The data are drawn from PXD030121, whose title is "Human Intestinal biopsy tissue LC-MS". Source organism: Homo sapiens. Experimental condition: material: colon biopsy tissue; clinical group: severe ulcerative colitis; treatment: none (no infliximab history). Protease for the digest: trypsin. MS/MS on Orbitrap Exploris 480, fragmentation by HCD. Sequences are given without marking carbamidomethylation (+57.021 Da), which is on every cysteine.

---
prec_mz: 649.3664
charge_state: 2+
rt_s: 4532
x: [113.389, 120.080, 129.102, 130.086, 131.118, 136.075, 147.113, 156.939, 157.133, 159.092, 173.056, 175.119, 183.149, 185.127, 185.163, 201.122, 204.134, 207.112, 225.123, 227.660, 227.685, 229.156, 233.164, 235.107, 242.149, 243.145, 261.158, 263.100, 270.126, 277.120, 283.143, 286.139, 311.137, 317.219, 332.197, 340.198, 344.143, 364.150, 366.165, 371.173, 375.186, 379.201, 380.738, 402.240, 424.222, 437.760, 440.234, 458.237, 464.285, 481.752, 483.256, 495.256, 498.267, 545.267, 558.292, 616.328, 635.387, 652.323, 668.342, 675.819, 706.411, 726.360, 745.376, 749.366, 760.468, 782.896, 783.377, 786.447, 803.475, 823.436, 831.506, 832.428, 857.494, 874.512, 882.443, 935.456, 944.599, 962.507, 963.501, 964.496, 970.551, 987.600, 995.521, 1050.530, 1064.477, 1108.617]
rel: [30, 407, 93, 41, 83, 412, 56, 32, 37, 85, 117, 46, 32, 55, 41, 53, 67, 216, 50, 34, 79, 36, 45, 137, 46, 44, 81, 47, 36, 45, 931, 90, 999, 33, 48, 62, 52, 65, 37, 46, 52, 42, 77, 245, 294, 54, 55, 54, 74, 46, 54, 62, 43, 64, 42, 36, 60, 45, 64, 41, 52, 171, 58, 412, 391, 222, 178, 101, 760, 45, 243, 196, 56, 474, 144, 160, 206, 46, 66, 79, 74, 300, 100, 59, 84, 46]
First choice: YFIAPAK(carb)FLGK, 90%
Modifications: carbamylation on K7
Calculated mass: 1296.7230 Da
Precursor mass error: -3.7 ppm
Explained intensity: 54%
Bond coverage: 9 of 10
Protein: Laminin subunit gamma-1 (LAMC1, P11047)
Precursor neutral mass: 1296.718 Da
Order not fixed by the main ion series: Y1-F2
What each peak is:
mz,ion
147.113,y1
204.134,y2
317.219,y3
464.285,y4
635.387,y5
706.411,y6
803.475,y7
402.240,y7²⁺
874.512,y8
437.760,y8²⁺
987.600,y9
311.137,b2
424.222,b3
495.256,b4
129.102,y1-H2O
130.086,y1-NH3
786.447,y7-NH3
857.494,y8-NH3
963.501,b8-H2O
964.496,b8-NH3
283.143,a2
157.133,int IA-CO
185.127,int IA
233.164,int FI-CO
243.145,int AK(carb)
261.158,int FI
332.197,int FIA
340.198,int PAK(carb)
120.080,imm(F)
136.075,imm(Y)